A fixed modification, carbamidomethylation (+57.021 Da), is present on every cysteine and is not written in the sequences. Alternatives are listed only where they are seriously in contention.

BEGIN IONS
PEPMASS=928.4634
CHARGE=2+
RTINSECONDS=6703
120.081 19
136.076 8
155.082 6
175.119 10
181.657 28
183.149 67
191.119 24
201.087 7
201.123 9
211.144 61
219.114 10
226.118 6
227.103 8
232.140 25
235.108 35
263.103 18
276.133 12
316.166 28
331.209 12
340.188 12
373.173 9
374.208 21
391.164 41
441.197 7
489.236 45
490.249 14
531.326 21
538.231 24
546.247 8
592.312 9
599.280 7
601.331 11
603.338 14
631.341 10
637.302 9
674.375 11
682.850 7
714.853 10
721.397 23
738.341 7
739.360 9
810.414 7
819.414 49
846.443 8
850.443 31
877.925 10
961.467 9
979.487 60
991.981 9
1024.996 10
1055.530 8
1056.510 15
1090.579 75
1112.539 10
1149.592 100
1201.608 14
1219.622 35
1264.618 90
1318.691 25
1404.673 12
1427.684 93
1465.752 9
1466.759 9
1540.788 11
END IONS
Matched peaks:
m/z 490.249: y4
m/z 603.338: y5
m/z 674.375: y6
m/z 1090.579: y10
m/z 1219.622: y11
m/z 1318.691: y12
m/z 263.103: b2
m/z 391.164: b3
m/z 538.231: b4
m/z 637.302: b5
m/z 1465.752: b13
m/z 373.173: y3-H2O
m/z 1201.608: y11-H2O
m/z 235.108: a2
m/z 316.166: int. PFA
m/z 601.331: int. PFATAL
m/z 120.081: imm F
m/z 1466.759: b13+i
Best match: DFQFVEPFATALVEDK
Estimated confidence: near certain, 99%
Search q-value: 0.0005
Protein's organism: Mycobacterium tuberculosis
Order not fixed by the main ion series: D1-F2, P7-T10, E14-K16

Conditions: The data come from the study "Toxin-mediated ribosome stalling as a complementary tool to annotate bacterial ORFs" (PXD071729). Sample species: Mycobacterium tuberculosis H37Rv. The digest was prepared with trypsin. Spectrometer: Orbitrap Eclipse.